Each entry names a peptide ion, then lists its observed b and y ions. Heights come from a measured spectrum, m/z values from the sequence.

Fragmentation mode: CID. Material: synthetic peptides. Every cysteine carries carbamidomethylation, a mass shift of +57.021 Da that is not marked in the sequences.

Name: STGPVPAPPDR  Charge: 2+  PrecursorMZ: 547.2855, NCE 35
326.674 -- 12 "y_6²⁺"
387.199 -- 1 "y_3"
424.735 -- 19 "y_8²⁺"
442.230 -- 27 "b_5"
453.246 -- 22 "y_9²⁺"
484.251 -- 25 "y_4"
503.769 -- 2 "y_10²⁺"
539.282 -- 6 "b_6"
555.289 -- 2 "y_5"
610.320 -- 10 "b_7"
652.341 -- 100 "y_6"
707.372 -- 1 "b_8"
751.410 -- 1 "y_7"
848.462 -- 2 "y_8"
905.484 -- 4 "y_9"
919.452 -- 1 "b_10"

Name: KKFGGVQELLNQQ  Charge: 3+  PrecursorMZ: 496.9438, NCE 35
147.076 -- 6 "y_1"
257.197 -- 5 "b_2"
275.135 -- 4 "y_2"
309.192 -- 1 "b_6²⁺"
373.221 -- 6 "b_7²⁺"
389.178 -- 5 "y_3"
437.743 -- 5 "b_8²⁺"
461.287 -- 3 "b_4"
502.262 -- 1 "y_4"
550.827 -- 43 "b_10²⁺"
607.848 -- 41 "b_11²⁺"
615.346 -- 6 "y_5"
617.377 -- 4 "b_6"
671.878 -- 100 "b_12²⁺"
680.865 -- 5 "y_12²⁺"
744.389 -- 3 "y_6"
745.436 -- 1 "b_7"

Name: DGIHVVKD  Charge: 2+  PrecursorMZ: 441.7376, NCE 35
134.045 -- 2 "y_1"
173.056 -- 1 "b_2"
262.140 -- 14 "y_2"
286.140 -- 3 "b_3"
299.171 -- 17 "y_5²⁺"
355.713 -- 9 "y_6²⁺"
361.208 -- 13 "y_3"
375.219 -- 18 "b_7²⁺"
384.224 -- 100 "y_7²⁺"
423.199 -- 20 "b_4"
460.277 -- 12 "y_4"
522.267 -- 16 "b_5"
597.336 -- 26 "y_5"
621.336 -- 47 "b_6"
710.420 -- 2 "y_6"
749.430 -- 4 "b_7"

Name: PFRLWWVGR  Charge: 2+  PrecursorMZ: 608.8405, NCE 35
175.119 -- 5 "y_1"
232.140 -- 8 "y_2"
245.128 -- 8 "b_2"
331.209 -- 12 "y_3"
350.700 -- 2 "b_5²⁺"
401.230 -- 32 "b_3"
443.740 -- 17 "b_6²⁺"
486.780 -- 29 "y_7²⁺"
493.274 -- 3 "b_7²⁺"
514.314 -- 12 "b_4"
517.288 -- 39 "y_4"
521.785 -- 4 "b_8²⁺"
560.314 -- 28 "y_8²⁺"
700.393 -- 24 "b_5"
703.367 -- 64 "y_5"
816.452 -- 100 "y_6"
886.472 -- 31 "b_6"
972.553 -- 3 "y_7"
985.541 -- 31 "b_7"
1042.562 -- 43 "b_8"

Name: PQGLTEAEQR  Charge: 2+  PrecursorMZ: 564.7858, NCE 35
175.119 -- 2 "y_1"
226.119 -- 25 "b_2"
283.140 -- 11 "b_3"
303.178 -- 24 "y_2"
396.224 -- 17 "b_4"
432.220 -- 7 "y_3"
497.272 -- 4 "b_5"
503.257 -- 18 "y_4"
516.259 -- 7 "y_9²⁺"
626.314 -- 5 "b_6"
632.300 -- 17 "y_5"
697.352 -- 3 "b_7"
733.348 -- 49 "y_6"
826.394 -- 12 "b_8"
846.432 -- 10 "y_7"
903.453 -- 100 "y_8"
954.453 -- 2 "b_9"
1031.512 -- 7 "y_9"

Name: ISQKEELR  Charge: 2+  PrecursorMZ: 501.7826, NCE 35
201.123 -- 25 "b_2"
329.182 -- 18 "b_3"
337.695 -- 2 "y_5²⁺"
401.725 -- 87 "y_6²⁺"
414.727 -- 1 "b_7²⁺"
417.246 -- 66 "y_3"
445.241 -- 1 "y_7²⁺"
457.277 -- 2 "b_4"
546.288 -- 12 "y_4"
586.320 -- 5 "b_5"
674.383 -- 89 "y_5"
802.442 -- 100 "y_6"

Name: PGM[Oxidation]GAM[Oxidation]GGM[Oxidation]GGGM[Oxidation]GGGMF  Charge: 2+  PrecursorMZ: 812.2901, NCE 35
297.127 -- 4 "y_2"
411.170 -- 8 "y_4"
430.175 -- 12 "b_5"
468.191 -- 12 "y_5"
577.211 -- 31 "b_6"
615.227 -- 12 "y_6"
634.232 -- 8 "b_7"
672.248 -- 23 "y_7"
691.254 -- 19 "b_8"
729.269 -- 100 "y_8"
786.291 -- 38 "y_9"
838.289 -- 42 "b_9"
895.311 -- 12 "b_10"
933.326 -- 8 "y_10"
952.332 -- 15 "b_11"
990.348 -- 8 "y_11"
1009.354 -- 8 "b_12"
1047.369 -- 35 "y_12"
1156.389 -- 42 "b_13"
1194.405 -- 19 "y_13"
1213.411 -- 12 "b_14"
1270.432 -- 15 "b_15"
1327.453 -- 19 "b_16"

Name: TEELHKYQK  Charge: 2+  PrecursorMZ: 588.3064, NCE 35
231.098 -- 26 "b_2"
275.171 -- 7 "y_2"
283.668 -- 1 "y_4²⁺"
352.198 -- 5 "y_5²⁺"
360.140 -- 34 "b_3"
408.740 -- 5 "y_6²⁺"
438.235 -- 43 "y_3"
451.224 -- 4 "b_7²⁺"
473.224 -- 73 "b_4"
515.254 -- 25 "b_8²⁺"
537.783 -- 9 "y_8²⁺"
566.330 -- 100 "y_4"
610.283 -- 28 "b_5"
703.389 -- 60 "y_5"
738.378 -- 27 "b_6"
816.473 -- 29 "y_6"
901.441 -- 22 "b_7"
945.515 -- 23 "y_7"
1029.500 -- 49 "b_8"